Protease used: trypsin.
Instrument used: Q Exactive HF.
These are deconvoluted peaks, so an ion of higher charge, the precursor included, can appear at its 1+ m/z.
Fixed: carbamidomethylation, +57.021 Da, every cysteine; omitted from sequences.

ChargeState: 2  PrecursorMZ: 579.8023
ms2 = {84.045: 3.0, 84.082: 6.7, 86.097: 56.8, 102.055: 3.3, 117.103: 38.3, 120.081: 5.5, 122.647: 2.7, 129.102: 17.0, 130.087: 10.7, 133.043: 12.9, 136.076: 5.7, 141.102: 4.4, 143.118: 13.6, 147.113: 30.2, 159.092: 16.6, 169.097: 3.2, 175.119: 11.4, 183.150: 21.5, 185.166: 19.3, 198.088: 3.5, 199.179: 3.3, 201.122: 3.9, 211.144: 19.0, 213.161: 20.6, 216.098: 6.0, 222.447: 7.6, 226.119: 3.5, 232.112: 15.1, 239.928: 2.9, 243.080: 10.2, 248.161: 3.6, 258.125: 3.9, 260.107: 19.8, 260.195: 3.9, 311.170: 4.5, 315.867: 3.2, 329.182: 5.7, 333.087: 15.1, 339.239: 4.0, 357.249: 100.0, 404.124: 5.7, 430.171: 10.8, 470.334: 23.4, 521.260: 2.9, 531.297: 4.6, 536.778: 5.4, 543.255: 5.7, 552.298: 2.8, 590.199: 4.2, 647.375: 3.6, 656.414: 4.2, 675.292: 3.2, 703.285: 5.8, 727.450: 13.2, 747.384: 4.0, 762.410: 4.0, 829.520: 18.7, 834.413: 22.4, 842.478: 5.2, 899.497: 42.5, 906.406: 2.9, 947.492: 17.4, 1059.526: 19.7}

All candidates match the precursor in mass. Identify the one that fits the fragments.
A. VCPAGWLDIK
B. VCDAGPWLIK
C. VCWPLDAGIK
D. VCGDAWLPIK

D.

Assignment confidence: 99%
Assignments:
357.249  y3+
86.097  L/I immonium
899.497  y8+
147.113  y1+
470.334  y4+
183.150  LP-CO internal
260.107  b2+
1059.526  y9+
211.144  LP internal
129.102  y1-H2O+
159.092  W immonium
333.087  CGD internal
232.112  a2+
727.450  y6+
133.043  C(cam) immonium
430.171  GDAW internal
130.087  y1-NH3+
84.082  K-NH3 immonium
404.124  CGDA internal
842.478  y7+
656.414  y5+
339.239  y3-H2O+
258.125  AW internal
260.195  y2+
521.260  y9-H2O++